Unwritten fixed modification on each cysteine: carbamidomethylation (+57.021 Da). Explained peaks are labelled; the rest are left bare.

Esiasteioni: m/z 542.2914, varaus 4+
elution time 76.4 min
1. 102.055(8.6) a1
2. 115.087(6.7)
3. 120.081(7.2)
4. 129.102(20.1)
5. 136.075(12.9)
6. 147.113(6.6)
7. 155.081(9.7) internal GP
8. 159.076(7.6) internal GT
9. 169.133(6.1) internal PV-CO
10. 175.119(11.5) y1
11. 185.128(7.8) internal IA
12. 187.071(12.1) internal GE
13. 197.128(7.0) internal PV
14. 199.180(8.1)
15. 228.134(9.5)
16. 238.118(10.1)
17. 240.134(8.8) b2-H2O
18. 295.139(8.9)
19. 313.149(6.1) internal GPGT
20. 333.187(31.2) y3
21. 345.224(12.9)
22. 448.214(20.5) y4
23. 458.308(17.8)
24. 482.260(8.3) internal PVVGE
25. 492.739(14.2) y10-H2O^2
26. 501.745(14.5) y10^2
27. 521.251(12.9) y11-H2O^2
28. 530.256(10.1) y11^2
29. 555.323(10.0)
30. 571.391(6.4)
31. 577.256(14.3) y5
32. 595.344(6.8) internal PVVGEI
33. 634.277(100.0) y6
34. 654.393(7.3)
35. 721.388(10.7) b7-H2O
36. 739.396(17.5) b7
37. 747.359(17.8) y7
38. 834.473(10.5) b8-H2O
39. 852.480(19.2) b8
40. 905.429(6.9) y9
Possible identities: {"EKPVVGEIIAAGPGTIGEDGTR": "near certain"}
Modifications: none | Matched intensity: 73% | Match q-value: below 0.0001 | Observed mass: 2165.136 Da

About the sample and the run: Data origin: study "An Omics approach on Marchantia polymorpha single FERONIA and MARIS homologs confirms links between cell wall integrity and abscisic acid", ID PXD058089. Organism(s): Marchantia polymorpha. Recorded for this sample: run type: fraction series; material: thallus with rhizoids; pooled conditions: Tak-1, Tak-2, Mpfer-1, Mpmri-1; extract: strong cation exchange fractionation; fraction: SCX fraction 8. Proteins were proteolysed with trypsin. Recorded with HCD fragmentation (instrument: Q Exactive Plus).